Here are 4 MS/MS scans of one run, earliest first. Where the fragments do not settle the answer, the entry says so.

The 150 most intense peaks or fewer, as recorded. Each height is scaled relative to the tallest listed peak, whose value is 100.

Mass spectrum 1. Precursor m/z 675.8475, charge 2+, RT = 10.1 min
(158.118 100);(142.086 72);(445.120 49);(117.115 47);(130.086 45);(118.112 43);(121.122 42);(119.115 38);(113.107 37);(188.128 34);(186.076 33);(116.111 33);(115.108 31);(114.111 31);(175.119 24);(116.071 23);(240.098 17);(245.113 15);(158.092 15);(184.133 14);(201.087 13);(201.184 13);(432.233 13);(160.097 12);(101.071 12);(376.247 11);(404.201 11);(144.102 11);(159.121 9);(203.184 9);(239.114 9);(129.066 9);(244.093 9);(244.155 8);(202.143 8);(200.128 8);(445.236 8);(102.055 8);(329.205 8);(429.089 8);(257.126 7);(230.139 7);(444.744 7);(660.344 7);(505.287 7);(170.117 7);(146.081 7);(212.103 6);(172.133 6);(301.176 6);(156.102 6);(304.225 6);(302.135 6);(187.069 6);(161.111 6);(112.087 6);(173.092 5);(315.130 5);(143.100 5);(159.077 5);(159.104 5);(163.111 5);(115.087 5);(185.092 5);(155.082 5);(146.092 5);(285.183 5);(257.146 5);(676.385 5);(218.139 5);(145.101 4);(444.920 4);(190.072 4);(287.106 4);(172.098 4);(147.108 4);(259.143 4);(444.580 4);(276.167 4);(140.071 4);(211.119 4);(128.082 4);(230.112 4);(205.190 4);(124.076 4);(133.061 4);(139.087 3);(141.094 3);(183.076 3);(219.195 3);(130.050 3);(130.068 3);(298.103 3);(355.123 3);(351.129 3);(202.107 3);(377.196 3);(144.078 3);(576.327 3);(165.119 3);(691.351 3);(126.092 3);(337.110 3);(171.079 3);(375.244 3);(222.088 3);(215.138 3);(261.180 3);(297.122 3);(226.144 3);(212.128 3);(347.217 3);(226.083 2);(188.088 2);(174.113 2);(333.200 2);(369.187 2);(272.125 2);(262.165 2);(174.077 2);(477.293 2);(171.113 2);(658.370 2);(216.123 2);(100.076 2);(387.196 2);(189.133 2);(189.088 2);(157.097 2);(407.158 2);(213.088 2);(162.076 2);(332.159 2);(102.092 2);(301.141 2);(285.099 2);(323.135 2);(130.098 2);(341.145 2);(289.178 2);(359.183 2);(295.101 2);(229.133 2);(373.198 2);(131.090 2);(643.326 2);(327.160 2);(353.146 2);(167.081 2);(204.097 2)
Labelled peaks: 175.12 -> y1 +R; 276.17 -> y2 +T; 660.34 -> y5 +QQQ; 376.25 -> b1 +(+304.21)-A; 505.29 -> b2 +E; 576.33 -> b3 +A; 691.35 -> b4 +D; 158.09 -> y1-NH3; 259.14 -> y2-NH3; 387.20 -> y3-NH3; 643.33 -> y5-NH3; 477.29 -> a2; 101.07 -> Imm-Q; 102.06 -> Imm-E; 112.09 -> Imm-R-NH3; 113.11 -> reporter ion; 114.11 -> reporter ion; 115.11 -> reporter ion; 116.11 -> reporter ion; 117.12 -> reporter ion; 118.11 -> reporter ion; 119.12 -> reporter ion; 121.12 -> reporter ion
Possible identities:
  (+304.21)-AEADQQQTR, probable

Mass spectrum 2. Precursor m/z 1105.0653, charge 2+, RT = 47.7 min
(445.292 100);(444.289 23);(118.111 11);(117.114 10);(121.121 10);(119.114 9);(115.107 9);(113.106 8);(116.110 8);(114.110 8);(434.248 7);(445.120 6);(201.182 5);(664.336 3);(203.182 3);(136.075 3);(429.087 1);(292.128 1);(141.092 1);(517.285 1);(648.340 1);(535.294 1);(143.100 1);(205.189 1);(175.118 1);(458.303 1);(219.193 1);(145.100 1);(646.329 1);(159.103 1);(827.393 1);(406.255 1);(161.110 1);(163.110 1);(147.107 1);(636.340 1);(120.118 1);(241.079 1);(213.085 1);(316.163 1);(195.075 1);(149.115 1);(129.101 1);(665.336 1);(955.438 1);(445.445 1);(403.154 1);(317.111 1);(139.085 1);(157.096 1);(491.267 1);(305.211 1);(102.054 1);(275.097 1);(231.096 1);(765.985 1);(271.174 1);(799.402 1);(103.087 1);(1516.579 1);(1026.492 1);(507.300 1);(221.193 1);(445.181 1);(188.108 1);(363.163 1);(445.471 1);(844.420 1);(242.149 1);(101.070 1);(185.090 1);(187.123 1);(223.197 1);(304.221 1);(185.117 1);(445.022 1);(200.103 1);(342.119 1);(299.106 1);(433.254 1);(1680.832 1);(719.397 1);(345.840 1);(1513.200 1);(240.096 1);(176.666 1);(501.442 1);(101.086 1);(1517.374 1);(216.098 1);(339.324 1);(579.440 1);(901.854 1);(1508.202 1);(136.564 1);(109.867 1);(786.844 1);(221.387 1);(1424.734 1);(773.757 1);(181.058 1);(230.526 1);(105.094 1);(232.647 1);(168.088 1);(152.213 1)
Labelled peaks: 434.25 -> b1 +(+304.21)-E; 535.29 -> b2 +T; 664.34 -> b3 +E; 827.39 -> b4 +Y; 955.44 -> b5 +Q; 1026.49 -> b6 +A; 517.29 -> b2-H2O; 646.33 -> b3-H2O; 406.26 -> a1; 507.30 -> a2; 636.34 -> a3; 101.07 -> Imm-Q; 102.05 -> Imm-E; 136.08 -> Imm-Y; 305.21 -> tag ion; 113.11 -> reporter ion; 114.11 -> reporter ion; 115.11 -> reporter ion; 116.11 -> reporter ion; 117.11 -> reporter ion; 118.11 -> reporter ion; 119.11 -> reporter ion; 120.12 -> reporter ion; 121.12 -> reporter ion; 665.34 -> b3+i
Possible identities:
  (+304.21)-ETEYQALQETNM(+15.99)K(+304.21), probable

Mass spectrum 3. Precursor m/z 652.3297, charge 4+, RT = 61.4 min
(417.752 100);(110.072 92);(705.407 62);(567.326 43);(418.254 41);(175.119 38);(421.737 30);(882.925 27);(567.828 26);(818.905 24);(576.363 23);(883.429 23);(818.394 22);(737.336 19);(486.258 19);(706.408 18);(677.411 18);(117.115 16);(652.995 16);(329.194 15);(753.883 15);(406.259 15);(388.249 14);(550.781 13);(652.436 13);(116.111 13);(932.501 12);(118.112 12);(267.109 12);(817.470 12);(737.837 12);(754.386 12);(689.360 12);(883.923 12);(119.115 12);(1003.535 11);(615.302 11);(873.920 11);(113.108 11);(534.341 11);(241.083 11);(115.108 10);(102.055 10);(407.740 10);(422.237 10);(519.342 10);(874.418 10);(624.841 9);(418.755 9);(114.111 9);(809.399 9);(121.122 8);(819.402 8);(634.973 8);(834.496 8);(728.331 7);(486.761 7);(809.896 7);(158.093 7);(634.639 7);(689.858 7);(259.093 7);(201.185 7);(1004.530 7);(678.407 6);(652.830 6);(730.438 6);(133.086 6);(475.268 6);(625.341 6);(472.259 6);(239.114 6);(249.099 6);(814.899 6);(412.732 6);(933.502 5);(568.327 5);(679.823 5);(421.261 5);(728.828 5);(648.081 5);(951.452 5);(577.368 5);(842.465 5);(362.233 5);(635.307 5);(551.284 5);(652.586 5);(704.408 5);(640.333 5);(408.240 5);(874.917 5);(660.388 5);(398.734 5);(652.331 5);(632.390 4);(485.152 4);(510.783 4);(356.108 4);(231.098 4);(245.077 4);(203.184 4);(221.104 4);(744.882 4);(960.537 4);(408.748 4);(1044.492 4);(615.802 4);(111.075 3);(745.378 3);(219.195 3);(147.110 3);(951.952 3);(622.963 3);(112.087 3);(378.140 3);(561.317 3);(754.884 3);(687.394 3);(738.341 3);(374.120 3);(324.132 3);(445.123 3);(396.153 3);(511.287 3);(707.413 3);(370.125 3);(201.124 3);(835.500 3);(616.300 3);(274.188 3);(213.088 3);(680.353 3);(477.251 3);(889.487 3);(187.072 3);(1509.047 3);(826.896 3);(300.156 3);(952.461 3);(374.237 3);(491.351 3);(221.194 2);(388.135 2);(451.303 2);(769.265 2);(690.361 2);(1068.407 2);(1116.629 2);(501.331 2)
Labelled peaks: 175.12 -> y1 +R; 274.19 -> y2 +V; 421.26 -> y3 +F; 534.34 -> y4 +L; 374.24 -> y6²⁺ +GR; 834.50 -> y7 +S; 417.75 -> y7²⁺; 475.27 -> y8²⁺ +D; 510.78 -> y9²⁺ +A; 567.33 -> y10²⁺ +L; 624.84 -> y11²⁺ +D; 689.36 -> y12²⁺ +E; 753.88 -> y13²⁺ +E; 818.39 -> y14²⁺ +E; 882.93 -> y15²⁺ +E; 951.45 -> y16²⁺ +H; 634.64 -> y16³⁺; 1044.49 -> y18²⁺ +GE; 406.26 -> b1 +(+304.21)-T; 519.34 -> b2 +L; 576.36 -> b3 +G; 705.41 -> b4 +E; 842.47 -> b5 +H; 421.74 -> b5²⁺; 486.26 -> b6²⁺ +E; 550.78 -> b7²⁺ +E; 615.30 -> b8²⁺ +E; 679.82 -> b9²⁺ +E; 737.34 -> b10²⁺ +D; 158.09 -> y1-NH3; 730.44 -> y6-NH3; 817.47 -> y7-NH3; 408.75 -> y7-H2O²⁺; 932.50 -> y8-NH3; 1003.54 -> y9-NH3; 1116.63 -> y10-NH3; 680.35 -> y12-H2O²⁺; 744.88 -> y13-H2O²⁺; 809.40 -> y14-H2O²⁺; 873.92 -> y15-H2O²⁺; 501.33 -> b2-H2O; 687.39 -> b4-H2O; 412.73 -> b5-H2O²⁺; 477.25 -> b6-H2O²⁺; 728.33 -> b10-H2O²⁺; 491.35 -> a2; 677.41 -> a4; 648.08 -> precursor-NH3⁴⁺; 652.33 -> precursor⁴⁺; 187.07 -> internal-GE; 231.10 -> internal-EE-CO; 239.11 -> internal-EH-CO; 241.08 -> internal-EE-H2O; 245.08 -> internal-ED; 249.10 -> internal-EH-H2O; 259.09 -> internal-EE; 267.11 -> internal-EH; 300.16 -> internal-LGE; 324.13 -> internal-GEH; 356.11 -> internal-EED-H2O; 370.13 -> internal-EEE-H2O; 374.12 -> internal-EED; 378.14 -> internal-EHE-H2O; 388.14 -> internal-EEE; 396.15 -> internal-EHE; 102.06 -> Imm-E; 110.07 -> Imm-H; 112.09 -> Imm-R-NH3; 113.11 -> reporter ion; 114.11 -> reporter ion; 115.11 -> reporter ion; 116.11 -> reporter ion; 117.12 -> reporter ion; 118.11 -> reporter ion; 119.12 -> reporter ion; 121.12 -> reporter ion; 111.08 -> Imm-H+i; 418.25 -> y7²⁺+i; 418.76 -> y7²⁺+2i; 422.24 -> b5²⁺+i; 486.76 -> b6²⁺+i; 511.29 -> y9²⁺+i; 551.28 -> b7²⁺+i; 567.83 -> y10²⁺+i; 568.33 -> y10²⁺+2i; 577.37 -> b3+i; 615.80 -> b8²⁺+i; 616.30 -> b8²⁺+2i; 625.34 -> y11²⁺+i; 634.97 -> y16³⁺+i; 635.31 -> y16³⁺+2i; 652.59 -> precursor⁴⁺+i; 652.83 -> precursor⁴⁺+2i; 678.41 -> a4+i; 689.86 -> y12²⁺+i; 690.36 -> y12²⁺+2i; 706.41 -> b4+i; 707.41 -> b4+2i; 728.83 -> b10-H2O²⁺+i; 737.84 -> b10²⁺+i; 738.34 -> b10²⁺+2i; 745.38 -> y13-H2O²⁺+i; 754.39 -> y13²⁺+i; 754.88 -> y13²⁺+2i; 809.90 -> y14-H2O²⁺+i; 818.91 -> y14²⁺+i; 819.40 -> y14²⁺+2i; 835.50 -> y7+i; 874.42 -> y15-H2O²⁺+i; 874.92 -> y15-H2O²⁺+2i; 883.43 -> y15²⁺+i; 883.92 -> y15²⁺+2i; 933.50 -> y8-NH3+i; 951.95 -> y16²⁺+i; 952.46 -> y16²⁺+2i; 1004.53 -> y9-NH3+i
Possible identities:
  (+304.21)-TLGEHEEEEDLADSGRLFVR, confident

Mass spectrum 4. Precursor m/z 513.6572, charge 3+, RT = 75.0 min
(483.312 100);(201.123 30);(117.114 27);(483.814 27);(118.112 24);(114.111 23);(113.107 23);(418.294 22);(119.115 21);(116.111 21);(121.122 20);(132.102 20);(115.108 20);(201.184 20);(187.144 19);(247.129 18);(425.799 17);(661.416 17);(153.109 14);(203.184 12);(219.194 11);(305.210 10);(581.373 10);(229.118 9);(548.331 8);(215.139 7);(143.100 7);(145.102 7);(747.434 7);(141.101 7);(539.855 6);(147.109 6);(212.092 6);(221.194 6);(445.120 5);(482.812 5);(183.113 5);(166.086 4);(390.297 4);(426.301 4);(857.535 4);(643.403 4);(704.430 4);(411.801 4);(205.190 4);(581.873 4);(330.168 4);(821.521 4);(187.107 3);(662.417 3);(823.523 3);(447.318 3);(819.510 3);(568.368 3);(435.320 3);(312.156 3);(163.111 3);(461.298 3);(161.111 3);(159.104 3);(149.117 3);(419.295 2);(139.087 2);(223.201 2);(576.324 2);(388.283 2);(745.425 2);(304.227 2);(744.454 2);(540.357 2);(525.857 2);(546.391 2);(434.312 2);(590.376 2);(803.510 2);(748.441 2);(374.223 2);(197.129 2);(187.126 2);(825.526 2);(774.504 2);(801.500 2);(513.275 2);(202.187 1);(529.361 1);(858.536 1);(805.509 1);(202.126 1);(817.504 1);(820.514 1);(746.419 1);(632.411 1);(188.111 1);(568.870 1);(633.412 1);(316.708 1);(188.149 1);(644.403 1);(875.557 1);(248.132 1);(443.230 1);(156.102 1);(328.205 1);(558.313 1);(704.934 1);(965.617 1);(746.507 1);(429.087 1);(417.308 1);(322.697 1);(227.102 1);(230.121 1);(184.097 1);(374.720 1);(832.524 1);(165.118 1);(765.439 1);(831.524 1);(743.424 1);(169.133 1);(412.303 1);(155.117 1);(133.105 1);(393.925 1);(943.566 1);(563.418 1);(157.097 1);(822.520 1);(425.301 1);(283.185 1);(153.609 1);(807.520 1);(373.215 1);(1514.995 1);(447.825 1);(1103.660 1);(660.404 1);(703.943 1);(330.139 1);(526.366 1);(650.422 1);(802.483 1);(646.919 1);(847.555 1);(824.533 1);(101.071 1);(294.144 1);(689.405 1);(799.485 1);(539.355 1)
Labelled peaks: 132.10 -> y1 +I; 247.13 -> y2 +D; 418.29 -> b1 +(+304.21)-L; 425.80 -> b2²⁺ +K(+304.21); 965.62 -> b3 +D; 483.31 -> b3²⁺; 539.86 -> b4²⁺ +I; 590.38 -> b5²⁺ +T; 646.92 -> b6²⁺ +L; 704.43 -> b7²⁺ +D; 229.12 -> y2-H2O; 1103.66 -> y7-H2O; 581.37 -> b5-H2O²⁺; 390.30 -> a1; 312.16 -> internal-DIT-H2O; 330.17 -> internal-DIT; 661.42 -> internal-K(+304.21)DI; 305.21 -> tag ion; 113.11 -> reporter ion; 114.11 -> reporter ion; 115.11 -> reporter ion; 116.11 -> reporter ion; 117.11 -> reporter ion; 118.11 -> reporter ion; 119.12 -> reporter ion; 121.12 -> reporter ion; 133.11 -> y1+i; 230.12 -> y2-H2O+i; 248.13 -> y2+i; 419.30 -> b1+i; 426.30 -> b2²⁺+i; 483.81 -> b3²⁺+i; 540.36 -> b4²⁺+i; 581.87 -> b5-H2O²⁺+i; 662.42 -> internal-K(+304.21)DI+i; 704.93 -> b7²⁺+i
Possible identities:
  (+304.21)-LK(+304.21)DITLDI, possible
  (+304.21)-LK(+304.21)DLTLDI, possible

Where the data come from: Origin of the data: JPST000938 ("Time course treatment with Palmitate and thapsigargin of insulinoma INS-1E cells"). Sample species: Rattus rattus. Rat INS-1E insulinoma cells were treated with palmitate or thapsigargin over a time course (0, 4, 16, 24 h) in biological duplicate, each set labelled with iTRAQ 8-plex. The study maps the beta-cell proteome response to lipotoxicity and ER stress. Recorded for this sample: material: INS-1E insulinoma cells; strain: INS-1E. Enzyme used for proteolysis: trypsin. These are HCD spectra acquired on LTQ Orbitrap Velos.